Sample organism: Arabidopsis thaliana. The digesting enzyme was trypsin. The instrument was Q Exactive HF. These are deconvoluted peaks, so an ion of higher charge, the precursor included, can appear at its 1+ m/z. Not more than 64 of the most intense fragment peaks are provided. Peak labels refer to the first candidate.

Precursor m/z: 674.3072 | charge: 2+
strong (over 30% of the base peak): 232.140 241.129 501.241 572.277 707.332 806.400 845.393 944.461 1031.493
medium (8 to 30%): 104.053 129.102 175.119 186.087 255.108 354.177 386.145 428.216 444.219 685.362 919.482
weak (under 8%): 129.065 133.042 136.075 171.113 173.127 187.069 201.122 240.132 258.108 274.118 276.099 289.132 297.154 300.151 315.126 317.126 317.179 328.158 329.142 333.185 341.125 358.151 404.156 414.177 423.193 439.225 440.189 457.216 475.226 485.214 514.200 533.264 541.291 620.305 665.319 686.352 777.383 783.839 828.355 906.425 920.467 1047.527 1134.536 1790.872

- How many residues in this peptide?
  Its length is 14 residues.

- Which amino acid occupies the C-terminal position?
  Arginine [R].

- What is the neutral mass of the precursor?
  (m/z − 1.00728) × 2 = 1346.600 Da.

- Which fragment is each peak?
  175.119 y1 +R
232.140 y2 +G
444.219 y4 +PD
501.241 y5 +G
572.277 y6 +A
685.362 y7 +L
845.393 y8 +C(+57.02)
944.461 y9 +V
1031.493 y10 +S
129.065 b2 +AG
186.087 b3 +G
317.126 b4 +M
404.156 b5 +S
386.145 b5-H2O
485.214 b6-H2O
289.132 a4
276.099 int(GMS)
104.053 M immonium
133.042 C(cam) immonium

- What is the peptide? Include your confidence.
  AGGMSVC(+57.02)LAGPDGR
Confidence in the match: 90%

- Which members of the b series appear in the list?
  b2, b3, b4 and b5.

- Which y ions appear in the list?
  y1, y2, y4, y5, y6, y7, y8, y9 and y10.

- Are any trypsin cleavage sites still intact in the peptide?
  No missed cleavages.